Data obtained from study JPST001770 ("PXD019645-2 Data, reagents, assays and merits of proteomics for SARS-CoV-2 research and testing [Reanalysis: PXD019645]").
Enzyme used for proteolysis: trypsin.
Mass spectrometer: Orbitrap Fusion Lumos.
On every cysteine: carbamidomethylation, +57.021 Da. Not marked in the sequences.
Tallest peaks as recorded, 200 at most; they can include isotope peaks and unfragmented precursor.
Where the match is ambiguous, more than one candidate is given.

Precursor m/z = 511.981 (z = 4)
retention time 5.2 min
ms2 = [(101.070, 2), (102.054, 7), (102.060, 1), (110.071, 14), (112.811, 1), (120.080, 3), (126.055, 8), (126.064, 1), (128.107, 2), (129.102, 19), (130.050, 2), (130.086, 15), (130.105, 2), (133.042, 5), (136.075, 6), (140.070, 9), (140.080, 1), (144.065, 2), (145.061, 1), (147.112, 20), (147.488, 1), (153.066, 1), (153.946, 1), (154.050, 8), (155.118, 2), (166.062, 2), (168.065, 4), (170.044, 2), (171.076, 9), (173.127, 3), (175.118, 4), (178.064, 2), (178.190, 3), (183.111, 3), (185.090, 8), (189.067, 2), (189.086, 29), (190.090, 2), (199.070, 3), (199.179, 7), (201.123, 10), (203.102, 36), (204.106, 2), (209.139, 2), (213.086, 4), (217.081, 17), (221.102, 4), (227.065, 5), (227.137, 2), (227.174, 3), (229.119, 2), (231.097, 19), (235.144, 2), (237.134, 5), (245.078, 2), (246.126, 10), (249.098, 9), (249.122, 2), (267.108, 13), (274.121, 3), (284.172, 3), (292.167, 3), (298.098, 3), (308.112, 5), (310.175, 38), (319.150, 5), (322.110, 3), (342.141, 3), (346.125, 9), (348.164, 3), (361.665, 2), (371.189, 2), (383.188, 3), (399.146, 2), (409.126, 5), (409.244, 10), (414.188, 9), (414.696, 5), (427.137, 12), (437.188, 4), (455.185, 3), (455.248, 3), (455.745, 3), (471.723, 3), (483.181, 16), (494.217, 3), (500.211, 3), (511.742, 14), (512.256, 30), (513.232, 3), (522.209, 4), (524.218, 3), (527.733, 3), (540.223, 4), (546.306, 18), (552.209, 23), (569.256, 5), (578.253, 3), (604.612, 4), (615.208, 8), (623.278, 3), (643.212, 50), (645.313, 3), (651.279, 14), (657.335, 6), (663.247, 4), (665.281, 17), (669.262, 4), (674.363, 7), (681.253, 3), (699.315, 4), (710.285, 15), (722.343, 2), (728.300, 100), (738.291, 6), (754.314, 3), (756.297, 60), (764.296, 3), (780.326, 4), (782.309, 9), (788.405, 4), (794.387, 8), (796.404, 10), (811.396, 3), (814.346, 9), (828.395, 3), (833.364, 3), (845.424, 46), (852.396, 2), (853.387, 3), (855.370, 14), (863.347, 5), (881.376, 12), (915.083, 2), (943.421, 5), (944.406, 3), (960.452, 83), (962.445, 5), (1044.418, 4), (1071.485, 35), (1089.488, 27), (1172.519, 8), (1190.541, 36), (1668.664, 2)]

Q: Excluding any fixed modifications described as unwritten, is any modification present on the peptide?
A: Modifications to report: none.

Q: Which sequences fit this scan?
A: SEEHCIVTEDGNQHVYK (0.99)

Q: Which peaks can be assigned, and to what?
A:
| m/z | ion |
|---|---|
| 101.070 | immonium Q |
| 102.054 | immonium E |
| 110.071 | immonium H |
| 129.102 | y1-H2O |
| 130.086 | y1-NH3 |
| 130.105 | y1-H2O isotope |
| 133.042 | immonium C(cam) |
| 136.075 | immonium Y |
| 147.112 | y1 |
| 173.127 | internal-VT-CO |
| 183.111 | internal-VT-H2O |
| 189.086 | a2 |
| 190.090 | a2 isotope |
| 199.070 | b2-H2O |
| 201.123 | internal-VT |
| 203.102 | internal-TE-CO |
| 204.106 | internal-TE-CO isotope |
| 209.139 | internal-HV-CO |
| 213.086 | internal-TE-H2O |
| 217.081 | b2 |
| 227.065 | internal-ED-H2O |
| 231.097 | internal-TE |
| 237.134 | internal-HV |
| 245.078 | internal-ED |
| 246.126 | internal-CI-CO |
| 249.098 | internal-EH-H2O |
| 267.108 | internal-EH |
| 274.121 | internal-CI |
| 292.167 | y2-H2O |
| 298.098 | internal-HC |
| 310.175 | y2 |
| 322.110 | b5++ |
| 346.125 | b3 |
| 409.126 | internal-EHC-H2O |
| 409.244 | y3 |
| 427.137 | internal-EHC |
| 437.188 | internal-GNQH |
| 455.185 | a4 |
| 471.723 | y8-H2O++ |
| 483.181 | b4 |
| 540.223 | internal-EHCI |
| 546.306 | y4 |
| 643.212 | b5 |
| 645.313 | y11++ |
| 657.335 | y5-NH3 |
| 674.363 | y5 |
| 728.300 | a6 |
| 738.291 | b6-H2O |
| 756.297 | b6 |
| 788.405 | y6 |
| 828.395 | y7-NH3 |
| 845.424 | y7 |
| 855.370 | b7 |
| 943.421 | y8-NH3 |
| 960.452 | y8 |
| 1071.485 | y9-H2O |
| 1089.488 | y9 |
| 1190.541 | y10 |